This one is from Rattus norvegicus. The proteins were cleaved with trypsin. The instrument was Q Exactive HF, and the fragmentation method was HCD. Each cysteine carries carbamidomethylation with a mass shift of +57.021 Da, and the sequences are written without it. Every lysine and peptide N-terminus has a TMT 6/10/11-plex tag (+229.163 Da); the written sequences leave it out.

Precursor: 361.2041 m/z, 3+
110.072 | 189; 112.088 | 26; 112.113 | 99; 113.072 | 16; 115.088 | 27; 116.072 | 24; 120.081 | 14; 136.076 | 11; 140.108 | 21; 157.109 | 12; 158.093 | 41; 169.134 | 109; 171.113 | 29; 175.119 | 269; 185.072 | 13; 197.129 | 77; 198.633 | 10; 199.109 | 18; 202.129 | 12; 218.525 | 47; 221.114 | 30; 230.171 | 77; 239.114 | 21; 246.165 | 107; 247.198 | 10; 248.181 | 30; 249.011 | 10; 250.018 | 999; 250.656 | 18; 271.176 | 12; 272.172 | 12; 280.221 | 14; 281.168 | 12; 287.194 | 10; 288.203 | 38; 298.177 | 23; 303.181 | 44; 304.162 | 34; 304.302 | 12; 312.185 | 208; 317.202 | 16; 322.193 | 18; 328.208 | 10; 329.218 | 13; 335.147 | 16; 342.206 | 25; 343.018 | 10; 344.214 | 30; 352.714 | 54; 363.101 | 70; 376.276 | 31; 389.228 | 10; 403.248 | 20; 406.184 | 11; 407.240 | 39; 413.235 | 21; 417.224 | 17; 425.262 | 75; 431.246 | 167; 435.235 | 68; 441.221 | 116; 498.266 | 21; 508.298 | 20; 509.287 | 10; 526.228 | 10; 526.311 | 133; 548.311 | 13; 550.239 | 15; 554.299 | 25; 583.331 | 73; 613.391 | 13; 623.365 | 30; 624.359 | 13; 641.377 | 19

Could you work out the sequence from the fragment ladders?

Taking the precursor at m/z 361.2041 with its charge of 3+, we get a neutral mass of 1080.590 Da.

y series read C-terminus first; origin at water plus a proton (19.018):
y1 175.119: +156.101 = R
y2 304.162: +129.043 = E
y3 441.221: +137.059 = H
Gap between the last y ion and the whole peptide (MH+): 640.38 = residues left unassigned

b ladder, starting at 1.007 for a proton, read from the N-terminus:
b1 344.214: +343.207 = N with the terminal +229.16
b2 431.246: +87.032 = S
b4 641.377: +210.131 = a gap consistent with L/I + P
Going from the last b ion to the whole peptide (MH+ minus water): 422.21 = residues left unassigned

Partial sequence: NS[210.131]HER.

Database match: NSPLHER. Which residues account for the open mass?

PL accounts for the 210.131 gap (calc. 210.137).
Peptide mass: 1080.588 Da (calculated).

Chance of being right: 0.99
Peaks accounted for: [(110.072, "imm(H)"), (112.088, "imm(R-NH3)"), (157.109, "y1-H2O"), (158.093, "y1-NH3"), (175.119, "y1"), (221.114, "y3++"), (230.171, "intact tag"), (298.177, "int. SPL"), (304.162, "y2"), (344.214, "b1"), (403.248, "a2"), (413.235, "b2-H2O"), (431.246, "b2"), (435.235, "int. SPLH"), (441.221, "y3"), (613.391, "a4"), (624.359, "b4-NH3"), (641.377, "b4")]